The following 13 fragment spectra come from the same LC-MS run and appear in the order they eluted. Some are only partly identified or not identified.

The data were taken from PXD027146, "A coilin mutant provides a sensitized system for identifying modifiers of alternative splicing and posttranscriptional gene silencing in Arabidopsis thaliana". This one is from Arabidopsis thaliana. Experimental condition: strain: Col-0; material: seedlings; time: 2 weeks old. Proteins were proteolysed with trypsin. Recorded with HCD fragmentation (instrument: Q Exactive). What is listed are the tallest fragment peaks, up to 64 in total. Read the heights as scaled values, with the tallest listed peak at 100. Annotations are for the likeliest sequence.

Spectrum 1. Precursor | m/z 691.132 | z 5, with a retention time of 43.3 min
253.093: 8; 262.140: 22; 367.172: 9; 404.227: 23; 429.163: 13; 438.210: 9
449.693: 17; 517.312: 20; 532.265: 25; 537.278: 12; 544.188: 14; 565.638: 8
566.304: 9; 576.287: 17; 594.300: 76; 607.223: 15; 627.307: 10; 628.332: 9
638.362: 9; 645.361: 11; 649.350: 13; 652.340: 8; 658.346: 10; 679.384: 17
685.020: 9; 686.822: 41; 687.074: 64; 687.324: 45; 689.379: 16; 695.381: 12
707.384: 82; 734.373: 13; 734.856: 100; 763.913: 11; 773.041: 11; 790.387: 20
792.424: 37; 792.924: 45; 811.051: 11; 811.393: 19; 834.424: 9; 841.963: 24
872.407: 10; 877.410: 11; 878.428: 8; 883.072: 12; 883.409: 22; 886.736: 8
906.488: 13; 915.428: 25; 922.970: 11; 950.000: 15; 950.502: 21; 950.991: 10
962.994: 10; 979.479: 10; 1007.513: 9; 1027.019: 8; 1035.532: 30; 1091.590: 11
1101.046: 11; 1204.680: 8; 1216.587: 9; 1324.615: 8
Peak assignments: y11 at 1091.590; y12 +L at 1204.680; y13^2+ +A at 638.362; y14^2+ +N at 695.381; y15^2+ +H at 763.913; y16^2+ +G at 792.424; y17^2+ +V at 841.963; y18^2+ +E at 906.488; y19^2+ +S at 950.000; y21^2+ +GN at 1035.532; y22^2+ +M at 1101.046; y22^3+ at 734.373; y24^3+ +DD at 811.051; y26^3+ +SE at 883.072; y27^3+ +P at 915.428; b4 at 367.172; b5 +A at 438.210; b6 +V at 537.278; b7 +G at 594.300; b8 +L at 707.384; y21-NH3^2+ at 1027.019; b7-H2O at 576.287; b8-H2O at 689.379; a7 at 566.304; a8 at 679.384; int. PSED at 429.163; int. PSEDD at 544.188; y16^2+ isotope at 792.924; y24^3+ isotope at 811.393; y26^3+ isotope at 883.409; y19^2+ isotope at 950.502
Suggested sequence: AHGTAVGLPSEDDMGNSEVGHNALGAGRIYAQGAK picked at isotope +1
Assignment confidence: probable
Other possibilities: AHGTAVGLPSEDDMGN[Deamidated]SEVGHNALGAGRIYAQGAK [outside chance]
The 1 Da shift has two readings: isotope or deamidation.
Elemental formula: C144H228N46O51S | Bond coverage: 18 of 34 | Measured neutral mass: 3450.624 Da (M+1 peak)

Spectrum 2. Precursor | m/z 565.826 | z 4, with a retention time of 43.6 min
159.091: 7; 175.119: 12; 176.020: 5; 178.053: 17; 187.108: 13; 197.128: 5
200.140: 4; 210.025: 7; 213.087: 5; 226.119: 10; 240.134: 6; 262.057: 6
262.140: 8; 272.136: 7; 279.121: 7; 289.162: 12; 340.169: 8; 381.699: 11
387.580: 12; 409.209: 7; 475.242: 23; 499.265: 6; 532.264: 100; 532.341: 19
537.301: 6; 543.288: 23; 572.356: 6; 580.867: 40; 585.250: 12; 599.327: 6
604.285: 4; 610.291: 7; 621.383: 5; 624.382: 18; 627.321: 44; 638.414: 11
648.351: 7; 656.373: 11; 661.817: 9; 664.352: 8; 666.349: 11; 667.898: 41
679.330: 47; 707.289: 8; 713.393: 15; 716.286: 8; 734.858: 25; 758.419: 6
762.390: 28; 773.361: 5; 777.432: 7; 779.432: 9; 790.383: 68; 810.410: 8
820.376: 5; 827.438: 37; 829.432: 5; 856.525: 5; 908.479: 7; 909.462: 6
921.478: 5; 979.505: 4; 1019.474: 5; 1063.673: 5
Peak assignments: y1 +R at 175.119; y5 at 638.414; y9 at 1063.673; y9^2+ at 532.341; y10^2+ +P at 580.867; y10^3+ at 387.580; y11^2+ +S at 624.382; y12^2+ +S at 667.898; b4 at 543.288; b5 +L at 656.373; b6 +G at 713.393; b7 +N at 827.438; y5-NH3 at 621.383; y10-NH3^2+ at 572.356; b7-NH3 at 810.410
Suggested sequence: [Carbamyl]-RITELGNVSSPPSKIPLRPR
Assignment confidence: favoured
Measured neutral mass: 2259.275 Da

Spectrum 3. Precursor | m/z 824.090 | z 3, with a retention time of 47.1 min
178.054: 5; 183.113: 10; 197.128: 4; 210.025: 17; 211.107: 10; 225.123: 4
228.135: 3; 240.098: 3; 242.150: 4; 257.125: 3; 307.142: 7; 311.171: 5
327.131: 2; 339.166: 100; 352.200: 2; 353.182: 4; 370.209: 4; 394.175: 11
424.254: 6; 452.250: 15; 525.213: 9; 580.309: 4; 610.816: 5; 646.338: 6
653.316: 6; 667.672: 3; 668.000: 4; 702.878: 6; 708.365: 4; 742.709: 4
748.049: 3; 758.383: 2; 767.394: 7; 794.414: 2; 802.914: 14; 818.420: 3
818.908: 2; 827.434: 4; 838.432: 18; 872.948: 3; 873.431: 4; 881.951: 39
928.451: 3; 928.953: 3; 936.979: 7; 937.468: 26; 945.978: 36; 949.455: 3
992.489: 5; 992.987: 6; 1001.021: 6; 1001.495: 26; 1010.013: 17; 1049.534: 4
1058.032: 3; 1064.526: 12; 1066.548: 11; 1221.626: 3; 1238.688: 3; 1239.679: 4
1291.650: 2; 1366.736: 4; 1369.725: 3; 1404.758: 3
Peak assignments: -
Suggested sequence: not identified
Measured neutral mass: 2469.248 Da

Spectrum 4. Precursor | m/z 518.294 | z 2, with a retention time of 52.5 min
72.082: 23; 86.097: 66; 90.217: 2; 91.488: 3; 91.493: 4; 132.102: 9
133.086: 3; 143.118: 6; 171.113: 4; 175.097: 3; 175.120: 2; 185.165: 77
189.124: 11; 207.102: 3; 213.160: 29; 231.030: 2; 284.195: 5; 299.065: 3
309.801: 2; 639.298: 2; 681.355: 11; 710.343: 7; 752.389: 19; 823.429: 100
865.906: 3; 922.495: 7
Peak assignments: y6 at 710.343; y7 +L at 823.429; y8 +V at 922.495; b2 +LV at 213.160; a2 at 185.165; imm. V at 72.082; imm. L/I at 86.097
Suggested sequence: LVLQIDNAK with a sodium ion in place of a proton (+21.982 Da); the site is not settled
Assignment confidence: outside chance
Measured neutral mass: 1034.573 Da

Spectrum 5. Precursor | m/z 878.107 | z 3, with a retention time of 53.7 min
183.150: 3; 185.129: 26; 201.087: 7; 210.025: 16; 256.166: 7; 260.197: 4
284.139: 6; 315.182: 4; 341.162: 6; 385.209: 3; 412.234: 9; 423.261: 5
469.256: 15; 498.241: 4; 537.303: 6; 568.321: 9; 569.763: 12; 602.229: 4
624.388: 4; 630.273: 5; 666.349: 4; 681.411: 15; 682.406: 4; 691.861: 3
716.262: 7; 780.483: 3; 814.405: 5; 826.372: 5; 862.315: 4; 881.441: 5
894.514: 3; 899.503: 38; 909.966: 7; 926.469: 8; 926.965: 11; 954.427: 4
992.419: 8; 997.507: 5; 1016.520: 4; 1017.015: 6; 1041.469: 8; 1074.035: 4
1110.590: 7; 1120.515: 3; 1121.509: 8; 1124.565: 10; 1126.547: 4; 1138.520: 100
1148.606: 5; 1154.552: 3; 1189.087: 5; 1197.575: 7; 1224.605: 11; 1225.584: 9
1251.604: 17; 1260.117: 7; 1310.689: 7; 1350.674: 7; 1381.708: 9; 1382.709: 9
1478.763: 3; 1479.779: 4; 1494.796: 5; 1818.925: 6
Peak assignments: y2 +IK at 260.197; y3 +Y at 423.261; y4 +N at 537.303; y5 +E at 666.349; y6 +C[Carbamidomethyl] at 826.372; y8 +SQ at 1041.469; y9 +P at 1138.520; y9^2+ at 569.763; y10 +I at 1251.604; y11 +V at 1350.674; y12 +K at 1478.763; y15 +GPW at 1818.925; y15^2+ at 909.966; y17^2+ +NV at 1016.520; y18^2+ +N[Deamidated] at 1074.035; y19^2+ +T at 1124.565; y20^2+ +E at 1189.087; y21^2+ +A at 1224.605; y22^2+ +A at 1260.117; b2 +LA at 185.129; b3 +A at 256.166; b4 +E at 385.209; b11 at 1154.552; b13 +KV at 1381.708; b14 +I at 1494.796; y9-H2O at 1120.515; a11 at 1126.547; int. AE at 201.087; int. PW at 284.139; int. WK at 315.182; int. GPW at 341.162; int. PWK at 412.234; int. GPWK at 469.256; int. PSQC[Carbamidomethyl]E at 602.229; int. PWKVI at 624.388; y17^2+ isotope at 1017.015; b13 isotope at 1382.709
Suggested sequence: LAAETN[Deamidated]NVGPWKVIPSQC[Carbamidomethyl]ENYIK
Assignment confidence: uncertain
Other possibilities: LAAETNN[Deamidated]VGPWKVIPSQC[Carbamidomethyl]ENYIK [uncertain]
Localization is not certain.
Measured neutral mass: 2631.299 Da

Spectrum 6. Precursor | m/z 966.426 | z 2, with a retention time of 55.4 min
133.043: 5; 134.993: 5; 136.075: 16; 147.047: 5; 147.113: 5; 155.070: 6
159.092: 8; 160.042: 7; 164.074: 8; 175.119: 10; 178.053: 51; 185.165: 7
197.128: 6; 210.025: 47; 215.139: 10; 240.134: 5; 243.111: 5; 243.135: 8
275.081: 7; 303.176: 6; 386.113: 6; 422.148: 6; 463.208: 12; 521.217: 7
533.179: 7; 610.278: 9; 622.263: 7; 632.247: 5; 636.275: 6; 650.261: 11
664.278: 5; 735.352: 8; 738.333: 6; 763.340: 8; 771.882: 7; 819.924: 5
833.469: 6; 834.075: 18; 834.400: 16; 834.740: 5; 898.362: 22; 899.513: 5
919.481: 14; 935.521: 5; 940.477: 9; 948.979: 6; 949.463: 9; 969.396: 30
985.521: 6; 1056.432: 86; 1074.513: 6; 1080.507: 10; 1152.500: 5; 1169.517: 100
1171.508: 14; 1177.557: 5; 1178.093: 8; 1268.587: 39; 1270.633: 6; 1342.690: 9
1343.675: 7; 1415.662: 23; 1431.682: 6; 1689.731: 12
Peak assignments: y1 +R at 175.119; y2 +Q at 303.176; y3 +C[Carbamidomethyl] at 463.208; y4 +F at 610.278; y5 +Q at 738.333; y6 +C[Carbamidomethyl] at 898.362; y7 +A at 969.396; y8 +S at 1056.432; y9 +L at 1169.517; y10 +V at 1268.587; y11 +F at 1415.662; y14 +GGC[Carbamidomethyl] at 1689.731; b2 +IE at 243.135; b6 at 664.278; b7 +V at 763.340; y9-NH3 at 1152.500; a2 at 215.139; a7 at 735.352; int. GGC[Carbamidomethyl] at 275.081; int. GGC[Carbamidomethyl]F at 422.148; imm. C(cam) at 133.043
Suggested sequence: IEGGC[Carbamidomethyl]FVLSAC[Carbamidomethyl]QFC[Carbamidomethyl]QR
Assignment confidence: secure
Elemental formula: C81H126N24O25S3 | Bond coverage: 12 of 15 | Measured neutral mass: 1930.837 Da | Cleavage: one end was not made by the enzyme

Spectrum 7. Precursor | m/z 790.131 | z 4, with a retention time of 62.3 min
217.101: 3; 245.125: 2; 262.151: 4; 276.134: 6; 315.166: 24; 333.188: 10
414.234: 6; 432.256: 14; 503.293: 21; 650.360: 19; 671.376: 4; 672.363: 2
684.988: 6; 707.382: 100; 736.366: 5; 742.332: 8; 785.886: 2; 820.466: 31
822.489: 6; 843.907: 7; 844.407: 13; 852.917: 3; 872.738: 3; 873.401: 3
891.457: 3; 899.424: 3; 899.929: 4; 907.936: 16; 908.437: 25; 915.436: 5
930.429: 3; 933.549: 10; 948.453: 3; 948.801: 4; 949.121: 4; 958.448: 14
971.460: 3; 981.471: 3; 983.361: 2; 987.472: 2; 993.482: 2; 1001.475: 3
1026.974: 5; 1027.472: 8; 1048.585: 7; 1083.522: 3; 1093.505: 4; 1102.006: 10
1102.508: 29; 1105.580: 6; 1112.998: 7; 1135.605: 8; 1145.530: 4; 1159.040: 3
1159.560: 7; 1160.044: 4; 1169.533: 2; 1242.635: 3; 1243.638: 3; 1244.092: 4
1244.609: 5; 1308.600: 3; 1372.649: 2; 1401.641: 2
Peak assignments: -
Suggested sequence: unknown
Measured neutral mass: 3156.495 Da

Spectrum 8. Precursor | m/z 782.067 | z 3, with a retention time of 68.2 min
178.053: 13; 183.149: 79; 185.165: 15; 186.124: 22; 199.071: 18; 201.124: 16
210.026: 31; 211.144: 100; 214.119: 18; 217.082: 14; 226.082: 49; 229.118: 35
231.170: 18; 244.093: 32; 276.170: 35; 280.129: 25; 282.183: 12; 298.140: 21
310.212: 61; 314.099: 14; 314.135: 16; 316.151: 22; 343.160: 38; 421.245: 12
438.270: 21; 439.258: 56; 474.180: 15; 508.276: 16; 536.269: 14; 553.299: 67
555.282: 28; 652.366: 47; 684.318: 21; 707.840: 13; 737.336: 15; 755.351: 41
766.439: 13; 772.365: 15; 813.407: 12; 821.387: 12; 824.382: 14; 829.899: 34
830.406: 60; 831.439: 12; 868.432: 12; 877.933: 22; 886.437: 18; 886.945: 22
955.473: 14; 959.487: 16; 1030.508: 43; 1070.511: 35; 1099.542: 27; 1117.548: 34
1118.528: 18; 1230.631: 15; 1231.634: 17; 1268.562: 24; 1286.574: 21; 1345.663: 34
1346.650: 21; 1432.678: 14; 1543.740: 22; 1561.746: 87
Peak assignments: y2 +VL at 231.170; b2 +FK at 276.170; b9 at 959.487; b10 +A at 1030.508; b11 +S at 1117.548; b12 +L at 1230.631; b13 +D at 1345.663; b14 +S at 1432.678; b15 +E at 1561.746; b16^2+ +P at 829.899; b17^2+ +L at 886.437; y7-NH3 at 766.439; b8-NH3 at 813.407; b11-H2O at 1099.542; b14-H2O^2+ at 707.840; b15-H2O at 1543.740; b15-H2O^2+ at 772.365; b16-NH3^2+ at 821.387; b17-NH3^2+ at 877.933; int. PLA at 282.183; int. SLD-H2O at 298.140; int. PLV at 310.212; int. SEP at 314.135; int. SLD at 316.151; int. VEN at 343.160; int. PLVEN at 553.299; int. PLVENV at 652.366; b16^2+ isotope at 830.406; b17^2+ isotope at 886.945; b12 isotope at 1231.634
Suggested sequence: FKPLAGTDEASLDSEPLVENVL
Assignment confidence: secure
Elemental formula: C104H166N24O37 | Bond coverage: 11 of 21 | Protein: Coilin (COIL, Q8RWK8) | Measured neutral mass: 2343.179 Da | Cleavage: one end was not made by the enzyme

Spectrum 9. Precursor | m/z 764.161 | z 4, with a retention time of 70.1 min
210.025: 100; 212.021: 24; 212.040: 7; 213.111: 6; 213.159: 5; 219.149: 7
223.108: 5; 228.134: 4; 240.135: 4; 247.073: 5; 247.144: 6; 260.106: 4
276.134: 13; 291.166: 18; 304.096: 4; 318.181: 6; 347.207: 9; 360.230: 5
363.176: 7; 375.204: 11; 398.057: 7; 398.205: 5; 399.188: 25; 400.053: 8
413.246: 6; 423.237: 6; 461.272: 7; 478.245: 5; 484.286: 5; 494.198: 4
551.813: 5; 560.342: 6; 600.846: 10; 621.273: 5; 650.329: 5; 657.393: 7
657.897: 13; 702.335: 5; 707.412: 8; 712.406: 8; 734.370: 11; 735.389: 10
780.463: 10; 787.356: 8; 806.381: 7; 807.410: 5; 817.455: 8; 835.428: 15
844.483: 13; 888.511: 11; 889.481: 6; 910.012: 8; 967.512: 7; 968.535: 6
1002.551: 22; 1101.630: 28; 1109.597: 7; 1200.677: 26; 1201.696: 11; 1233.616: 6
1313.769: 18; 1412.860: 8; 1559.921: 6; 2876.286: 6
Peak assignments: y3 +SGK at 291.166; y5 +AV at 461.272; y6 +V at 560.342; y9 +AEK at 888.511; y10 +N at 1002.551; y11 +V at 1101.630; y12 +V at 1200.677; y12^2+ at 600.846; y13 +I at 1313.769; y13^2+ at 657.393; y14 +V at 1412.860; y15 +F at 1559.921; y15^2+ at 780.463; y17^2+ +GA at 844.483; y18^2+ +M at 910.012; y19^2+ +D at 967.512; b4 at 413.246; b5 +A at 484.286; b7 +SY at 734.370; b8 +T at 835.428; b12 at 1233.616; b14-H2O^2+ at 702.335; int. MGA at 260.106; int. GAF at 276.134; int. DMG at 304.096; int. AFV at 318.181; int. FVI at 360.230; int. GAFV at 375.204; int. PSVD at 399.188; y13^2+ isotope at 657.897
Suggested sequence: GKNLASYTPSVDMGAFVIVVNAEKVAVSGK picked at isotope +2
Assignment confidence: secure
Elemental formula: C136H223N35O42S | Bond coverage: 17 of 29 | Protein: Large ribosomal subunit protein uL13c (RPL13, Q9SYL9) | Measured neutral mass: 3052.615 Da (M+2 peak)

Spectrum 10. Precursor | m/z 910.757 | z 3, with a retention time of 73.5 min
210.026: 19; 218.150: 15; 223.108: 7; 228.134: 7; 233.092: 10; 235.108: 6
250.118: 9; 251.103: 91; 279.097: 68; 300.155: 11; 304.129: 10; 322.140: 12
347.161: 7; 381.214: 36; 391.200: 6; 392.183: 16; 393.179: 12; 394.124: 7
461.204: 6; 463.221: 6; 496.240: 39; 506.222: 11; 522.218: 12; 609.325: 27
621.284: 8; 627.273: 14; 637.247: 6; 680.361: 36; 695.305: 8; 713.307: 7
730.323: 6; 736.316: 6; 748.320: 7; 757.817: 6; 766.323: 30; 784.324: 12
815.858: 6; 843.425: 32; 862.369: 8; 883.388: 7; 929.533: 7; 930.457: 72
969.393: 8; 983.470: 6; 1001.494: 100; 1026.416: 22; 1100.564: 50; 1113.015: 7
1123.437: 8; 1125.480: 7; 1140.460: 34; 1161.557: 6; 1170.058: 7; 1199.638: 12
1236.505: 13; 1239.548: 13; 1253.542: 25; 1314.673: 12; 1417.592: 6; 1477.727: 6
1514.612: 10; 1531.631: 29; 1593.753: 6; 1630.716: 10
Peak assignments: y2 +AK at 218.150; y3 +Y at 381.214; y4 +D at 496.240; y5 +I at 609.325; y6 +A at 680.361; y7 +Y at 843.425; y8 +S at 930.457; y9 +A at 1001.494; y10 +V at 1100.564; y11 +V at 1199.638; y12 +D at 1314.673; y13 +Y at 1477.727; y20^2+ at 1113.015; y21^2+ +N at 1170.058; b2 +N[Deamidated]Y at 279.097; b3 +I at 392.183; b4 +N at 506.222; b7 +GGQ at 748.320; b11 at 1253.542; b11^2+ at 627.273; b13 +YD at 1531.631; b13^2+ at 766.323; b14 +V at 1630.716; b14^2+ at 815.858; y9-H2O at 983.470; b7-H2O at 730.323; b11-NH3 at 1236.505; b13-NH3 at 1514.612; b13-NH3^2+ at 757.817; a2 at 251.103; int. IN at 228.134; int. YA at 235.108; int. AID at 300.155; int. ASY-H2O at 304.129; int. ASY at 322.140; int. YIN at 391.200; int. ASYA at 393.179; int. DYD at 394.124; int. YAID at 463.221; int. DKDY at 522.218
Suggested sequence: N[Deamidated]YINGGQFDKDYDVVASYAIDYAK
Assignment confidence: probable
Elemental formula: C124H176N28O42 | Bond coverage: 16 of 23 | Measured neutral mass: 2729.249 Da

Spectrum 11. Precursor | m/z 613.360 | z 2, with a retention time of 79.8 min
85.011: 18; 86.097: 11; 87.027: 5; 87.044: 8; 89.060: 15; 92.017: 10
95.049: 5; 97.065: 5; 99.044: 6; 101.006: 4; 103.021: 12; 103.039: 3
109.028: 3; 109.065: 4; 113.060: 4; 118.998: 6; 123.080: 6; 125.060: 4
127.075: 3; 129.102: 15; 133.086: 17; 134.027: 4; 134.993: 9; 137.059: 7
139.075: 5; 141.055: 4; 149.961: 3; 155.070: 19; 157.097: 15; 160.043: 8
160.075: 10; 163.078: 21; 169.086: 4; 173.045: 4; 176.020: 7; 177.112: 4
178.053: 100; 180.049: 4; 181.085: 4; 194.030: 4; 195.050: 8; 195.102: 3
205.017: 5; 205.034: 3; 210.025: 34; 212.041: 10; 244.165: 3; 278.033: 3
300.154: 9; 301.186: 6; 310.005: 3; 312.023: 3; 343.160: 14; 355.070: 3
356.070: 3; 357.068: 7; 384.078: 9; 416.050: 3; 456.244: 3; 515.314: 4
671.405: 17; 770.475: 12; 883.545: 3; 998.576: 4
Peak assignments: y2 +PK at 244.165; y3 +G at 301.186; y5 +TL at 515.314; y7 +GV at 671.405; y8 +V at 770.475; y10 +DL at 998.576; b1 +[Carbamyl]-L at 157.097; b3 +AD at 343.160; b4 +L at 456.244; a1 at 129.102; imm. L/I at 86.097
Suggested sequence: [Carbamyl]-LADLVGVTLGPK
Assignment confidence: probable
Elemental formula: C55H96N14O17 | Bond coverage: 8 of 11 | Measured neutral mass: 1224.705 Da

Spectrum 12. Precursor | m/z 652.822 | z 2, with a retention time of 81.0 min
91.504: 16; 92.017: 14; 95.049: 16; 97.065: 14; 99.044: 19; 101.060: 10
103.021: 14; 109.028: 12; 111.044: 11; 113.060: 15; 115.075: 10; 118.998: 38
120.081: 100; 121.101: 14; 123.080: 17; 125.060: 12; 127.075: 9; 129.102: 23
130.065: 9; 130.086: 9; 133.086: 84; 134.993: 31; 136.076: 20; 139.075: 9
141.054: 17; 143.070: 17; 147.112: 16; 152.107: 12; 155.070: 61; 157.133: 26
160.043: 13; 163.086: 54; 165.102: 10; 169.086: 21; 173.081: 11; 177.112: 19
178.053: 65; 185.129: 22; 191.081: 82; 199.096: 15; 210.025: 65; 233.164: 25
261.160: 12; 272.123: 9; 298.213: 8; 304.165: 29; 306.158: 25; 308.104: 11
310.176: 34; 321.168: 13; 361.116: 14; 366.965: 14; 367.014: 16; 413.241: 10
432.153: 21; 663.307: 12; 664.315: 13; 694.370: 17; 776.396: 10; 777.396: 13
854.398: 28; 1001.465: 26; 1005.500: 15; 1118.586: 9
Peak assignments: y1 +K at 147.112; y2 +Y at 310.176; y6 at 694.370; y7 +C[Carbamidomethyl] at 854.398; y8 +F at 1001.465; b1 +[Carbamyl]-F at 191.081; b2 +L at 304.165; y1-H2O at 129.102; y1-NH3 at 130.086; a1 at 163.086; int. AEA at 272.123; int. C[Carbamidomethyl]AE at 361.116; int. C[Carbamidomethyl]AEA at 432.153; imm. F at 120.081; imm. Y at 136.076
Suggested sequence: [Carbamyl]-FLFC[Carbamidomethyl]AEAIYK
Assignment confidence: probable
Elemental formula: C62H89N13O16S | Bond coverage: 6 of 9 | Protein: Ribulose bisphosphate carboxylase large chain (rbcL, O03042) | Measured neutral mass: 1303.629 Da

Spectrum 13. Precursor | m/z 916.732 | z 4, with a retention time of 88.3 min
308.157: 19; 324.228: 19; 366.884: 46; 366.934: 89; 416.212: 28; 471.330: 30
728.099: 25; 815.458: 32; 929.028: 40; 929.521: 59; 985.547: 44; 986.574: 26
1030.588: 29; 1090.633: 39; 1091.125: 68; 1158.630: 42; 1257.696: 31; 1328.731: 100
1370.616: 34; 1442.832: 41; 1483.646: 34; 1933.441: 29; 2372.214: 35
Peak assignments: y4 at 471.330; y7 +TEN at 815.458; y10 +ETL at 1158.630; y11 +V at 1257.696; y12 +A at 1328.731; y18^2+ at 929.028; y19^2+ +I at 985.547; y21^2+ +PI at 1090.633; b13 at 1483.646; int. IPI at 324.228; y21^2+ isotope at 1091.125
Suggested sequence: ELLSSYEFNGDDIPIISGSALLAVETLTENPKVK picked at isotope +1
Assignment confidence: uncertain
Measured neutral mass: 3662.899 Da (M+1 peak)